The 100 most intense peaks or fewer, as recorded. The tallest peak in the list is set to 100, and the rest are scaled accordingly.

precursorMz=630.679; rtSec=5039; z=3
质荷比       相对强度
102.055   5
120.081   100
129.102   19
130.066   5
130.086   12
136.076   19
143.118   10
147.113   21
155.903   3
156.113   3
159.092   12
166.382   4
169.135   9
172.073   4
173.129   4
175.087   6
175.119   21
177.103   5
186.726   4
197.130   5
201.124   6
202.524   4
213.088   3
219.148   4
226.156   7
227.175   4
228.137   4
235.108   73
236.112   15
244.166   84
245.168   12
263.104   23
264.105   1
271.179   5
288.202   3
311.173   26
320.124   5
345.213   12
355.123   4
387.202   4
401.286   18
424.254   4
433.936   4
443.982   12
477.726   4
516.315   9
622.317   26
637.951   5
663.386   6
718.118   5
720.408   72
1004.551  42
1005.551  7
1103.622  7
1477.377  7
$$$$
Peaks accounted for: 175.119 (y1); 288.202 (y2); 401.286 (y3); 516.315 (y4); 663.386 (y5); 720.408 (y6); 1004.551 (y10); 1103.622 (y11); 271.179 (y2-NH3); 622.317 (b6-H2O); 102.055 (a1); 169.135 (internal PV-CO); 172.073 (internal GGG); 197.130 (internal PV); 227.175 (internal II); 228.137 (internal NL); 235.108 (internal FD-CO); 263.104 (internal FD); 311.173 (internal PVN); 320.124 (internal GFD); 424.254 (internal PVNL); 120.081 (imm(F)); 236.112 (internal FD-CO 13C); 264.105 (internal FD 13C); 1005.551 (y10 13C)
Putative peptide: ESPVNLFVGGGIGFDIIR (confidence 90%)
Molecular formula: C87H136N22O25; Share of listed intensity explained: 62%; Backbone bonds with an ion: 8 of 17; Protein match: Outer membrane protein beta-barrel domain-containing protein (HMPREF9195_01888, A0AA87NTM2); Position in protein: 129-146; Measured neutral mass: 1889.015 Da

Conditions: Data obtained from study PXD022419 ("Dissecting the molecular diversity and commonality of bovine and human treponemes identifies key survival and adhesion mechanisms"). The sample: material: cell pellet. Digestion of the proteins employed trypsin. MS used: Q Exactive.